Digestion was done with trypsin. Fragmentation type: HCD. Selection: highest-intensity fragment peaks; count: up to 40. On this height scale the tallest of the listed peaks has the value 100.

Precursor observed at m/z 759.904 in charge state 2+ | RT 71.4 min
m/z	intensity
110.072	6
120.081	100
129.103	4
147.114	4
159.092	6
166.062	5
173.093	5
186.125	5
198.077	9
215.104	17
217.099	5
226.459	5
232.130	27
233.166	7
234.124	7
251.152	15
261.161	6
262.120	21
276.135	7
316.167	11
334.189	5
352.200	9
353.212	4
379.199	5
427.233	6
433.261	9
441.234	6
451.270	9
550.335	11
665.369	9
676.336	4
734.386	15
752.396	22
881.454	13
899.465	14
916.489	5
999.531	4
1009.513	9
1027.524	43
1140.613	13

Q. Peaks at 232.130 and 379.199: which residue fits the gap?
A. Here the gap is 147.069, a match for phenylalanine (F) with its residue mass of 147.068.

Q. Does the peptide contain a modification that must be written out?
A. No, nothing to report.

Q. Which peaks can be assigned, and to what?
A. y2 232.13, y3 379.20, b2 251.15, b3 352.20, b4 451.27, b5 550.34, b6 665.37, b7 752.40, b8 899.47, b9 1027.52, b10 1140.61, y2-NH3 215.10, b3-H2O 334.19, b4-H2O 433.26, b7-H2O 734.39, b8-H2O 881.45, b8-H2O 2+ 441.23, b9-H2O 1009.51, a9 999.53, internal IF-CO 233.17, internal FN-CO 234.12, internal IF 261.16, internal FN 262.12, internal FQ 276.14, immonium H 110.07, immonium F 120.08

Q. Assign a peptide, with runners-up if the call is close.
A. {"LHTVVDSFQIFNV": "99%"}

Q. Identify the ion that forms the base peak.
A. m/z 120.081 represents immonium F, namely the immonium ion of phenylalanine.

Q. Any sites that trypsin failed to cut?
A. Zero.